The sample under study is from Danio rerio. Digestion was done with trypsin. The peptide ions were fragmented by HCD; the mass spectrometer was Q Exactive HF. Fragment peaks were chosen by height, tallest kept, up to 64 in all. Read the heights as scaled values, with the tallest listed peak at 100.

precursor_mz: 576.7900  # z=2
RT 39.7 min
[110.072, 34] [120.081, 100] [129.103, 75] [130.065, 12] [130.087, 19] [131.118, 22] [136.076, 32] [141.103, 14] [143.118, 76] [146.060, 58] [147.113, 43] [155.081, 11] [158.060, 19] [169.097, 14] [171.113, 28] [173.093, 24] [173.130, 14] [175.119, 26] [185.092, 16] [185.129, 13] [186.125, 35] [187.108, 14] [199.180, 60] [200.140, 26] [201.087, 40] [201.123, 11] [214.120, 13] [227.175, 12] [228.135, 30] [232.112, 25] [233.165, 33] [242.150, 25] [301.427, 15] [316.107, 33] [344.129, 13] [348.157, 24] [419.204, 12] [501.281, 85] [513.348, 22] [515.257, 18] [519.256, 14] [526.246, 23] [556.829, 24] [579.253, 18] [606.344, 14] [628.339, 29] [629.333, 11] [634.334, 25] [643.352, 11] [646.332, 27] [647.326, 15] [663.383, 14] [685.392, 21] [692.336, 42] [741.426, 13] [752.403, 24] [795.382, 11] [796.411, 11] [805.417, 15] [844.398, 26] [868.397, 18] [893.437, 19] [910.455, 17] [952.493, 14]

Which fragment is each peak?
175.119 y1 +R, 579.253 y4 +EQM[+15.9949], 692.336 y5 +L, 805.417 y6 +I, 952.493 y7 +F, 201.087 b2 +AE, 348.157 b3 +F, 515.257 y4-CH4SO, 628.339 y5-CH4SO, 741.426 y6-CH4SO, 173.093 a2, 120.081 F immonium

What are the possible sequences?
AEFILEQM[+15.9949]R
Estimated probability: 99%

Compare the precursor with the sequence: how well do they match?
By calculation the m/z is 576.7895, which means an error of +0.8 ppm.

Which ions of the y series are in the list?
y1, y4, y5, y6 and y7.

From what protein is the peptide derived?
26S proteasome non-ATPase regulatory subunit 12 (psmd12, Q8AW07), residues 183 to 191.

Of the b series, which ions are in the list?
b2 and b3.